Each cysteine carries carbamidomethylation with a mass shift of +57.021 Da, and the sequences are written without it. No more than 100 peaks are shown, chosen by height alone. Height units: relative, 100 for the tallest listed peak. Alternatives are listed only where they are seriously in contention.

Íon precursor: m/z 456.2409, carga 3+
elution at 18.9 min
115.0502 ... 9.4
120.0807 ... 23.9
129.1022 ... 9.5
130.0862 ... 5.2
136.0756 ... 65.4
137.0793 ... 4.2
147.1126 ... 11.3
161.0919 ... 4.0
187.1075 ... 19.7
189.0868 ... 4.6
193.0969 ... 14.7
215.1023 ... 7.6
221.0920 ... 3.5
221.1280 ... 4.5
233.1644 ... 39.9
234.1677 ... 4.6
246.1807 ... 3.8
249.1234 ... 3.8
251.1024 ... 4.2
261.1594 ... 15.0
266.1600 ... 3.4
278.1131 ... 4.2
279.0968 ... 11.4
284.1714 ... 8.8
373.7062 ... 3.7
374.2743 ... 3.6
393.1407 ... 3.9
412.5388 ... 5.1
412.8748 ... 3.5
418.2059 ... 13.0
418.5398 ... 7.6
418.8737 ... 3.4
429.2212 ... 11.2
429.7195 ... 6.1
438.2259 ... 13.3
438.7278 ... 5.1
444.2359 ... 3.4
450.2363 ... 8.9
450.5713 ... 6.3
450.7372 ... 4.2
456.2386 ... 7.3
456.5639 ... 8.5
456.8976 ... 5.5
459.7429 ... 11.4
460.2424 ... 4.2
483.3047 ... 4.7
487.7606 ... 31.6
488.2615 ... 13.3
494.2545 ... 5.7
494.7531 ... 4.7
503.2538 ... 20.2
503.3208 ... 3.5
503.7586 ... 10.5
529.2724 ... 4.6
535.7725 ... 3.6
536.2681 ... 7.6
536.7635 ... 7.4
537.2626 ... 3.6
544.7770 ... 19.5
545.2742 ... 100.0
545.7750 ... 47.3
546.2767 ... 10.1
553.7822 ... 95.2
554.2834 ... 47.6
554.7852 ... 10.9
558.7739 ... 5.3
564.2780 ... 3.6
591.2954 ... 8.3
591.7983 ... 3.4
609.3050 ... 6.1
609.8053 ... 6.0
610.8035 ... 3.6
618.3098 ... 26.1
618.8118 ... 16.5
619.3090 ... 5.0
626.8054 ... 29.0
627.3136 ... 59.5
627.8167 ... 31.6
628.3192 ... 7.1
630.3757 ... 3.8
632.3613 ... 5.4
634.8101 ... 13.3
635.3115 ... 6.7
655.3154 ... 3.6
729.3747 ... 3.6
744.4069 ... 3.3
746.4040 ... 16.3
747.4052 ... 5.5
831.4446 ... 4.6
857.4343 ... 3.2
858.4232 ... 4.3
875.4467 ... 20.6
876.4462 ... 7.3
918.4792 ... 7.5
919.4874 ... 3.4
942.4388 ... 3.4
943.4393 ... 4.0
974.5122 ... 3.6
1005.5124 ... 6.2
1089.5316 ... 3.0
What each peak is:
y1 +K	147.1126
y2 +H	284.1714
y4 +AK	483.3047
y5 +F	630.3757
y6 +N	744.4069
y7 +S	831.4446
y8 +S	918.4792
y8^2+	459.7429
y9 +S	1005.5124
y9^2+	503.2538
y10^2+ +T	553.7822
y11^2+ +F	627.3136
b2 +IF	261.1594
b5 +TSS	536.2681
y1-H2O	129.1022
y1-NH3	130.0862
y2-H2O	266.1600
y9-H2O^2+	494.2545
y10-NH3	1089.5316
y10-H2O^2+	544.7770
y10-NH3^2+	545.2742
y11-H2O^2+	618.3098
a2	233.1644
parent-H2O^3+	450.2363
parent^3+	456.2386
int TS-CO	161.0919
int TS	189.0868
int FT-CO	221.1280
int FT	249.1234
imm. F	120.0807
a2 M+1	234.1677
parent-H2O^3+ M+1	450.5713
y8^2+ M+1	460.2424
y9-H2O^2+ M+1	494.7531
y9^2+ M+1	503.7586
y10-NH3^2+ M+1	545.7750
y10-NH3^2+ M+2	546.2767
y10^2+ M+1	554.2834
y10^2+ M+2	554.7852
y11-H2O^2+ M+1	618.8118
y11-H2O^2+ M+2	619.3090
y11^2+ M+1	627.8167
y11^2+ M+2	628.3192
y8 M+1	919.4874
Likeliest peptide: IFTSSSNFAKHK, 99%
Modifications: none
Chemical formula: C62H95N17O18
Calculated mass: 1365.7041 Da
Share of listed intensity explained: 60%
Backbone bonds with an ion: 10 of 11
Measured neutral mass: 1365.701 Da

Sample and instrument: The sample: run type: standard. Fragmented using HCD. The peptides are synthetic standards.